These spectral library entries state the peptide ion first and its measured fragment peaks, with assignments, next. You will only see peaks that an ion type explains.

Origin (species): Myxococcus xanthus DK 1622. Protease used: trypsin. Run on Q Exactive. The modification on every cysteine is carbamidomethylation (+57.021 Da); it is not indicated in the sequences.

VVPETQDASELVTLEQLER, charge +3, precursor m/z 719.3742
[1316.705, 6] (y11)
[1211.655, 3] (y10-H2O)
[1169.557, 3] (b11)
[1100.628, 10] (y9)
[1056.488, 10] (b10)
[987.550, 37] (y8)
[927.437, 3] (b9)
[888.480, 100] (y7)
[871.449, 3] (y7-NH3)
[787.431, 38] (y6)
[674.347, 60] (y5)
[642.268, 10] (internal PETQDA)
[571.234, 21] (internal PETQD)
[545.306, 26] (y4)
[456.210, 9] (internal PETQ)
[417.245, 13] (y3)
[345.139, 3] (internal TQD)
[328.151, 7] (internal PET)
[304.162, 19] (y2)
[296.197, 8] (b3)
[199.144, 23] (b2)
[175.119, 36] (y1)
[171.149, 45] (a2)
ID confidence: near certain

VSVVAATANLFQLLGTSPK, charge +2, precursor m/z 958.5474
[1531.853, 33] (y15)
[1460.801, 36] (y14)
[1389.775, 37] (y13)
[1288.734, 34] (y12)
[1217.679, 39] (y11)
[990.568, 28] (y9)
[715.426, 8] (y7)
[602.346, 16] (y6)
[509.306, 8] (b6-H2O)
[489.267, 41] (y5)
[432.246, 9] (y4)
[385.244, 9] (b4)
[357.213, 38] (internal SVVA)
[331.199, 11] (y3)
[286.177, 52] (b3)
[270.183, 9] (internal VVA)
[268.166, 100] (b3-H2O)
[244.166, 15] (y2)
[242.149, 7] (internal QL)
[228.134, 8] (internal NL)
[187.107, 31] (b2)
[186.088, 7] (internal AN)
[171.113, 24] (internal VA)
[169.098, 9] (b2-H2O)
[147.114, 10] (y1)
ID confidence: near certain

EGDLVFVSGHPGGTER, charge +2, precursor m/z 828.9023
[1242.625, 20] (y12)
[1143.555, 100] (y11)
[1125.556, 3] (y11-H2O)
[1041.509, 8] (b10)
[996.486, 59] (y10)
[897.418, 92] (y9)
[819.899, 9] (precursor-H2O^2+)
[810.385, 35] (y8)
[753.363, 16] (y7)
[678.361, 2] (y13^2+)
[661.316, 11] (b6)
[643.316, 7] (b6-H2O)
[621.817, 9] (y12^2+)
[616.305, 87] (y6)
[519.256, 6] (y5)
[514.252, 19] (b5)
[498.749, 3] (y10^2+)
[496.241, 15] (b5-H2O)
[486.256, 12] (a5)
[415.182, 29] (b4)
[397.172, 16] (b4-H2O)
[387.188, 34] (a4)
[385.211, 7] (internal GDLV)
[360.230, 4] (internal LVF)
[302.098, 61] (b3)
[286.139, 12] (internal GDL)
[284.088, 24] (b3-H2O)
[247.146, 7] (internal VF)
[235.120, 10] (internal HP)
[229.120, 8] (internal DL)
[219.151, 6] (internal VF-CO)
[213.161, 6] (internal LV)
[201.124, 3] (internal DL-CO)
[187.072, 11] (b2)
[185.166, 5] (internal LV-CO)
[175.119, 33] (y1)
[159.077, 3] (a2)
[120.082, 6] (imm. F)
ID confidence: near certain

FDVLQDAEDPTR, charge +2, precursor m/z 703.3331
[1143.568, 9] (y10)
[1044.495, 49] (y9)
[931.410, 62] (y8)
[914.385, 19] (y8-NH3)
[913.398, 9] (y8-H2O)
[803.352, 61] (y7)
[786.328, 2] (y7-NH3)
[688.326, 32] (y6)
[617.290, 12] (y5)
[488.245, 18] (y4)
[475.256, 7] (b4)
[457.201, 4] (y8-H2O^2+)
[456.246, 17] (internal DVLQ)
[447.260, 5] (a4)
[373.219, 100] (y3)
[362.171, 66] (b3)
[357.177, 5] (internal LQD)
[356.192, 7] (y3-NH3)
[355.209, 2] (y3-H2O)
[341.218, 2] (internal VLQ)
[334.175, 11] (a3)
[328.186, 5] (internal DVL)
[263.103, 97] (b2)
[245.078, 2] (internal ED)
[244.093, 6] (internal QD)
[242.149, 12] (internal LQ)
[235.107, 17] (a2)
[215.103, 5] (internal DV)
[213.160, 10] (internal VL)
[201.087, 2] (internal AE)
[187.108, 5] (internal DV-CO)
[187.071, 2] (internal DA)
[185.165, 14] (internal VL-CO)
[175.119, 22] (y1)
[120.081, 43] (imm. F)
[112.088, 2] (imm. R-NH3)
[102.055, 7] (imm. E)
[101.072, 7] (imm. Q)
ID confidence: near certain